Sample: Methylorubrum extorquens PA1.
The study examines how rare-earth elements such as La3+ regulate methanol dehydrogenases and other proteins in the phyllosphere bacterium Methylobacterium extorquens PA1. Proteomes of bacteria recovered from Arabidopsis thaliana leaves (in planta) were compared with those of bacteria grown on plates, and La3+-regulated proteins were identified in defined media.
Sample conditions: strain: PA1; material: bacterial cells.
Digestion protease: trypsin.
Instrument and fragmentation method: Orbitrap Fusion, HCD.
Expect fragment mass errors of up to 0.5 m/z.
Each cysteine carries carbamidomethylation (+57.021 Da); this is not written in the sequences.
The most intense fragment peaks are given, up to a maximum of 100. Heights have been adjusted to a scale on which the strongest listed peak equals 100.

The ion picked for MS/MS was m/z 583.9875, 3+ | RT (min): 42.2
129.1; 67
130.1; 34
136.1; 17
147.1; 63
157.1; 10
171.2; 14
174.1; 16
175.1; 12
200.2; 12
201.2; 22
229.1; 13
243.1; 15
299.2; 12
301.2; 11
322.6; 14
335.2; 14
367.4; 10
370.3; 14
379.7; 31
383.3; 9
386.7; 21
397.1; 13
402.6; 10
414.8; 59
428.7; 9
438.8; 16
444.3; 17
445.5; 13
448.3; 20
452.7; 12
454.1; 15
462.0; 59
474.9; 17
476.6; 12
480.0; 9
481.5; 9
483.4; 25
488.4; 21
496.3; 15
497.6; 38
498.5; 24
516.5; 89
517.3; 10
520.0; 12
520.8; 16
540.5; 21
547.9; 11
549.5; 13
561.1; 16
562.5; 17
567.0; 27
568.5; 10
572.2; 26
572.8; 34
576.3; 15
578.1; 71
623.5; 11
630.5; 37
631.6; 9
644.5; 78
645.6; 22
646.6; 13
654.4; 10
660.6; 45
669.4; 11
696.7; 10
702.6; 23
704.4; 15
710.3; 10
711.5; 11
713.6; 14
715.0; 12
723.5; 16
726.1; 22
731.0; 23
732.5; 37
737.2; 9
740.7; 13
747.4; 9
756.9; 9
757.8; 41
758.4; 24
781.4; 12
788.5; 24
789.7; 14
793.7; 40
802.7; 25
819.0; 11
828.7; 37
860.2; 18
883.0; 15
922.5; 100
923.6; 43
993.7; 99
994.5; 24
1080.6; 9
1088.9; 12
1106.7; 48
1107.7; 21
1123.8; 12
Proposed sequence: SSLRGEYEALKAQGLK
Confidence in the match: secure, 99%
Modified residues: none
Calculated mass: 1748.9421 Da
Share of listed intensity explained: 50%
Bonds covered: 8 of 15
Observed mass: 1748.941 Da
Order not shown by the fragments: L3-R4, G5-E6, Y7-E8, A12-L15
Interpreted peaks: 516.5 y5, 644.5 y6 +K, 757.8 y7 +L, 379.7 y7^2, 828.7 y8 +A, 414.8 y8^2, 561.1 y10^2 +YE, 788.5 y14^2, 444.3 b4, 630.5 b6 +GE, 922.5 b8 +YE, 462.0 b8^2, 993.7 b9 +A, 497.6 b9^2, 1106.7 b10 +L, 802.7 b15^2, 740.7 y7-17, 483.4 b5-18, 147.1 y1 or a2, 793.7 b7 or b15-18^2, 578.1 p-18^3, 136.1 immonium Y, 517.3 y5 iso1, 631.6 b6 iso1, 645.6 y6 iso1, 923.6 b8 iso1, 994.5 b9 iso1, 1107.7 b10 iso1